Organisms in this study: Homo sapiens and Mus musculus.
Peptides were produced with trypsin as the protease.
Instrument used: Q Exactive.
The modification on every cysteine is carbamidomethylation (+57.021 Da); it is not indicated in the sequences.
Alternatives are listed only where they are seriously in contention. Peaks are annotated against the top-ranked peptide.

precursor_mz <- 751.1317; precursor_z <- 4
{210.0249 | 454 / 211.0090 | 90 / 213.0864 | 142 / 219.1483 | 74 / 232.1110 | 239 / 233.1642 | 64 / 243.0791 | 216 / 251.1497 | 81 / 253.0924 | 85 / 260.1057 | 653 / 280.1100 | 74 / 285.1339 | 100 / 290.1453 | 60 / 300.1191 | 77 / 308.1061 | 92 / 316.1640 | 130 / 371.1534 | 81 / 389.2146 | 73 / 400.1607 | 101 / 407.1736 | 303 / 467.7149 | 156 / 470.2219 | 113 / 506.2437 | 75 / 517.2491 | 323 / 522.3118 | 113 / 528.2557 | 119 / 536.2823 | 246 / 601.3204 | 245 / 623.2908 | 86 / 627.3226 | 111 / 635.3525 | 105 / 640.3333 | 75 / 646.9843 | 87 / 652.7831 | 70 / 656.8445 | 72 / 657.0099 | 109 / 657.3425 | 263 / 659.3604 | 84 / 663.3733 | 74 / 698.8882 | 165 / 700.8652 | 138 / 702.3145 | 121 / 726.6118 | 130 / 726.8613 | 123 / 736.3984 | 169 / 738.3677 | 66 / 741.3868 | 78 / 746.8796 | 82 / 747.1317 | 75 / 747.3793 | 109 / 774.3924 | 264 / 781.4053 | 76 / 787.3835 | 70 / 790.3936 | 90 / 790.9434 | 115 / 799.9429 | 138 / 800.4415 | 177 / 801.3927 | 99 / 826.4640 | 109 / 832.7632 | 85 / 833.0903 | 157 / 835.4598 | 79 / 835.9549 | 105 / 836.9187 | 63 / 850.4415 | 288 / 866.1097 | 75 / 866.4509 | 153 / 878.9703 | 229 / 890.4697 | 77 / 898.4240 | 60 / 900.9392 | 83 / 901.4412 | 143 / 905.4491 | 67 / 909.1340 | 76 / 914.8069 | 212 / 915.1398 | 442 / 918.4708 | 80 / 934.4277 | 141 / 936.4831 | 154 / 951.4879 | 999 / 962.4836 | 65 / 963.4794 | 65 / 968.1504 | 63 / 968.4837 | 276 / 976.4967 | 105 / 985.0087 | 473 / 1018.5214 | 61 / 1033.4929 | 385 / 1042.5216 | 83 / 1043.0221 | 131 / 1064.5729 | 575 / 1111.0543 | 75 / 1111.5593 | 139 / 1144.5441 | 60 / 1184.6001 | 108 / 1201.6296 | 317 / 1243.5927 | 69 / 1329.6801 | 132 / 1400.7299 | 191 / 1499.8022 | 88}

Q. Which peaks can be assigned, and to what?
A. 290.1453 y2 +DR | 389.2146 y3 +V | 536.2823 y4 +F | 635.3525 y5 +V | 736.3984 y6 +T | 850.4415 y7 +N | 951.4879 y8 +T | 1064.5729 y9 +L | 1201.6296 y10 +H | 601.3204 y10++ | 1329.6801 y11 +Q | 1400.7299 y12 +A | 700.8652 y12++ | 1499.8022 y13 +V | 799.9429 y14++ +V | 835.4598 y15++ +A | 878.9703 y16++ +S | 936.4831 y17++ +D | 985.0087 y18++ +P | 657.0099 y18+++ | 1042.5216 y19++ +D | 1111.0543 y20++ +H | 1184.6001 y21++ +F | 832.7632 y22+++ +K | 914.8069 y24+++ +FV | 968.1504 y25+++ +C | 260.1057 b2 +VC | 407.1736 b3 +F | 506.2437 b4 +V | 781.4053 b6 +KF | 918.4708 b7 +H | 1033.4929 b8 +D | 517.2491 b8++ | 623.2908 b10++ +PD | 801.3927 b14++ | 836.9187 b15++ +A | 900.9392 b16++ +Q | 976.4967 y18-NH3++ | 901.4412 b7-NH3 | 232.1110 a2 | 890.4697 a7 | 746.8796 precursor-NH3++++ | 213.0864 DP internal | 251.1497 HL internal | 253.0924 HD internal | 280.1100 CF-CO internal | 285.1339 FH internal | 300.1191 PDS internal | 308.1061 CF internal | 371.1534 PDSA internal | 400.1607 FHD internal | 470.2219 PDSAV internal | 528.2557 KFHD internal | 747.1317 precursor-NH3++++ 13C | 747.3793 precursor-NH3++++ 13C2 | 800.4415 y14++ 13C | 833.0903 y22+++ 13C | 835.9549 y15++ 13C | 915.1398 y24+++ 13C | 1043.0221 y19++ 13C | 1111.5593 y20++ 13C

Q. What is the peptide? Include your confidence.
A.
- VCFVKFHDPDSAVVAQHLTNTVFVDR (almost certain, 99%)